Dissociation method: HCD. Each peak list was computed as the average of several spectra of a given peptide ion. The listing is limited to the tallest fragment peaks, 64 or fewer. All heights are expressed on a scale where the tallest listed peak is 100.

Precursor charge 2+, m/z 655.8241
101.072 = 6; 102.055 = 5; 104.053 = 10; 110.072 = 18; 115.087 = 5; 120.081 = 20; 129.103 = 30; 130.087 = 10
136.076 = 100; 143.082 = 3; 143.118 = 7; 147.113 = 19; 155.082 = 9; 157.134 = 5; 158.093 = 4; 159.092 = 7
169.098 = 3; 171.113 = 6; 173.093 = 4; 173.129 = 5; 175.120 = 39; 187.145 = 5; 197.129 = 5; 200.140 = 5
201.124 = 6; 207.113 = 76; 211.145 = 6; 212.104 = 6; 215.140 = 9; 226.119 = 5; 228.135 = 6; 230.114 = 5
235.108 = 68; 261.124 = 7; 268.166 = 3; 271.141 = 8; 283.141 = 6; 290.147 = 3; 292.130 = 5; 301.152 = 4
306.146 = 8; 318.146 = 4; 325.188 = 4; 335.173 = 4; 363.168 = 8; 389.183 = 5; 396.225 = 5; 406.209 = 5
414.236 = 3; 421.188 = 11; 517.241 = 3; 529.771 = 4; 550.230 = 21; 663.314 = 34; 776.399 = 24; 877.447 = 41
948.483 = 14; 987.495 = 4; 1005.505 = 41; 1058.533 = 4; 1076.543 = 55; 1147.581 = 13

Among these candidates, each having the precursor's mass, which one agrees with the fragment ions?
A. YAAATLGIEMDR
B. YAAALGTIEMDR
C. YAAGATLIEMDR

C, which is YAAGATLIEMDR. Matched b and y ions by option: 10 for A, 10 for B and 14 for C.

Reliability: 0.99
Matched peaks:
mz,ion
175.120,y1
290.147,y2
421.188,y3
550.230,y4
663.314,y5
776.399,y6
877.447,y7
948.483,y8
1005.505,y9
1076.543,y10
1147.581,y11
235.108,b2
306.146,b3
363.168,b4
158.093,y1-NH3
987.495,y9-H2O
1058.533,y10-H2O
529.771,y10-H2O++
517.241,b6-H2O
207.113,a2
335.173,a4
115.087,AA-CO internal
143.082,AA internal
155.082,AT-H2O internal
173.093,AT internal
187.145,TL-CO internal
197.129,TL-H2O internal
212.104,GAT-H2O internal
215.140,TL internal
230.114,GAT internal
271.141,AAGA internal
301.152,AGAT internal
102.055,imm(E)
104.053,imm(M)
136.076,imm(Y)